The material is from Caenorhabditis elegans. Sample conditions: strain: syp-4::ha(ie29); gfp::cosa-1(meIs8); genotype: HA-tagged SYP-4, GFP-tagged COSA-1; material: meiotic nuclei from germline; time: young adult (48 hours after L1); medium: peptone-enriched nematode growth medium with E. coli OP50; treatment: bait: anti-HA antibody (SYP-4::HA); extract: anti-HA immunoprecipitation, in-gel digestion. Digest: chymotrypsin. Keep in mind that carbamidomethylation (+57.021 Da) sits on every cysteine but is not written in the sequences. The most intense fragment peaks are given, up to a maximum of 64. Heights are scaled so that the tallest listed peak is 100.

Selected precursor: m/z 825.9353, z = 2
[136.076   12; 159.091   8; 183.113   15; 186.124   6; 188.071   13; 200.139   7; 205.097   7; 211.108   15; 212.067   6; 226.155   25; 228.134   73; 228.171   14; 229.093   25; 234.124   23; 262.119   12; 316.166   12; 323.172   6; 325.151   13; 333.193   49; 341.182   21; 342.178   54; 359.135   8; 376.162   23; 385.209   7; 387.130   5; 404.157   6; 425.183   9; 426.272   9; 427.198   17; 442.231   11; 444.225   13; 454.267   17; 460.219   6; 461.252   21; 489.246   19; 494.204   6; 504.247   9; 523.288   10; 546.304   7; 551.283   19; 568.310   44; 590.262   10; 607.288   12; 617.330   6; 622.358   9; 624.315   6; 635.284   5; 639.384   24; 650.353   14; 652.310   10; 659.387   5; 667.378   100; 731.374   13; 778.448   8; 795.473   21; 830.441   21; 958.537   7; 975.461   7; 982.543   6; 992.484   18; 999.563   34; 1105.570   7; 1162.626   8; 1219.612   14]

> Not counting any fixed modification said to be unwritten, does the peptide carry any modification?
Negative.

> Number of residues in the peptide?
13 residues.

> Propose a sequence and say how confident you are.
LNNFYPKDINVKW (0.99)

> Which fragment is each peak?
{"136.076": "imm Y", "159.091": "imm W", "200.139": "a2", "205.097": "y1", "211.108": "b2-NH3", "228.134": "b2", "316.166": "y2-NH3", "325.151": "b3-NH3", "333.193": "y2", "341.182": "internal-PKD", "342.178": "b3", "376.162": "internal-NNF", "425.183": "internal-NFY", "442.231": "internal-DINV", "454.267": "internal-PKDI", "461.252": "a4", "489.246": "b4", "504.247": "internal-YPKD", "546.304": "y4", "568.310": "internal-PKDIN", "624.315": "a5", "635.284": "b5-NH3", "652.310": "b5", "659.387": "y5", "667.378": "internal-PKDINV", "975.461": "b8-NH3", "982.543": "y8-NH3", "992.484": "b8", "999.563": "y8", "1105.570": "b9", "1162.626": "y9", "1219.612": "b10"}

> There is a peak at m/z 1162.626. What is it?
The peak at m/z 1162.626 is y9: the last 9 residues (YPKDINVKW), charge 1+.